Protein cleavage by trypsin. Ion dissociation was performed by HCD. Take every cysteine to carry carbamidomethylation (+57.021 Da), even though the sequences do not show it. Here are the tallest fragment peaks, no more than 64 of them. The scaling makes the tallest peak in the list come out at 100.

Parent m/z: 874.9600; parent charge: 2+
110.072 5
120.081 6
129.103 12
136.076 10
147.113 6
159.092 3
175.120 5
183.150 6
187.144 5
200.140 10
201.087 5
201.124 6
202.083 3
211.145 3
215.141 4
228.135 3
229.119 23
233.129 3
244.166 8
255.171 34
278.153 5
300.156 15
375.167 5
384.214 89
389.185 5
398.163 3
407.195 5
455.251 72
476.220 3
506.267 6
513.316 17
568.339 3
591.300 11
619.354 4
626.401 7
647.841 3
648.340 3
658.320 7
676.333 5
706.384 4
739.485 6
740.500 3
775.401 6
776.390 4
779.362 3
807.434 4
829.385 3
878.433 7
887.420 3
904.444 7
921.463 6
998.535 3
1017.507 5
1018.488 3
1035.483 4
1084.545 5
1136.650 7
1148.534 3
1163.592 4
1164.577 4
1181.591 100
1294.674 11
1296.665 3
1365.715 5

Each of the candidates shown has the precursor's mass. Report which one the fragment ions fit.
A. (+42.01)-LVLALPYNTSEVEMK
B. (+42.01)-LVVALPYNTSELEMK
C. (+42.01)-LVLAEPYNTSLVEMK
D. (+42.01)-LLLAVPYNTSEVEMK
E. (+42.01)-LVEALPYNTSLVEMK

Final answer: E, (+42.01)-LVEALPYNTSLVEMK.

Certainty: firm
Fragment annotation:
y1-H2O: 129.103
imm. Y: 136.076
y1: 147.113
int(LP-CO): 183.150
int(EA): 201.087
int(SL): 201.124
int(LP): 211.145
int(VE): 229.119
b2: 255.171
y2: 278.153
int(VEA): 300.156
int(PYN): 375.167
b3: 384.214
y3-H2O: 389.185
y3: 407.195
b4: 455.251
y4: 506.267
b5: 568.339
y10²⁺: 591.300
y5: 619.354
y11²⁺: 647.841
y11²⁺ iso1: 648.340
int(PYNTSL): 676.333
y6: 706.384
y7: 807.434
y8-NH3: 904.444
y8: 921.463
y9: 1084.545
y10-H2O: 1163.592
y10-NH3: 1164.577
y10: 1181.591
y11: 1294.674
y12: 1365.715